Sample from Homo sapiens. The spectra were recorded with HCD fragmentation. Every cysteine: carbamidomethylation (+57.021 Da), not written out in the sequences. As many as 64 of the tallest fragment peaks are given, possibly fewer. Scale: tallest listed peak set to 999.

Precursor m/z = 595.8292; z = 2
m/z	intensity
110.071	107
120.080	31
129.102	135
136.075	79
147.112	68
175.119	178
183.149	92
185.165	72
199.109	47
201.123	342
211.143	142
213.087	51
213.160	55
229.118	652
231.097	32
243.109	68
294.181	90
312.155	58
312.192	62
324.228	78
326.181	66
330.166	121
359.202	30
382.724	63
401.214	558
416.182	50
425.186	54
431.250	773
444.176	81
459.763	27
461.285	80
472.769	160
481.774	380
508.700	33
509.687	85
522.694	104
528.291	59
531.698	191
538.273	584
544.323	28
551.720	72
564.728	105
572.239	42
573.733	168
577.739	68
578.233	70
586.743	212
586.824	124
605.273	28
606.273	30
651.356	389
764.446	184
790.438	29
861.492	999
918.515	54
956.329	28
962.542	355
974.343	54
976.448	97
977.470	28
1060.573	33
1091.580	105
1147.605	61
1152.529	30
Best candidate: VETPLLHPER - 0.99
Modifications: none
Elemental formula: C53H87N15O16
Theoretical neutral mass: 1189.6455 Da
Error: -1.4 ppm
Bonds covered: 8 of 9
Species: Homo sapiens
Measured neutral mass: 1189.644 Da
Stretches of unproven order: P8-E9
Peak identities:
| m/z | ion |
|---|---|
| 110.071 | immonium H |
| 175.119 | y1 |
| 183.149 | internal-PL-28 |
| 199.109 | internal-TP |
| 201.123 | a2 |
| 211.143 | internal-PL |
| 213.087 | internal-ET-18 |
| 229.118 | b2 |
| 231.097 | internal-ET |
| 294.181 | internal-TPL-18 |
| 312.155 | b3-18 |
| 312.192 | internal-TPL |
| 324.228 | internal-PLL |
| 326.181 | y5^2+ |
| 330.166 | b3 |
| 382.724 | y6^2+ |
| 401.214 | y3 |
| 431.250 | y7^2+ |
| 461.285 | internal-PLLH |
| 472.769 | y8-18^2+ |
| 481.774 | y8^2+ |
| 538.273 | y4 |
| 586.824 | prec-18^2+ |
| 651.356 | y5 |
| 764.446 | y6 |
| 790.438 | b7 |
| 861.492 | y7 |
| 962.542 | y8 |
| 1091.580 | y9 |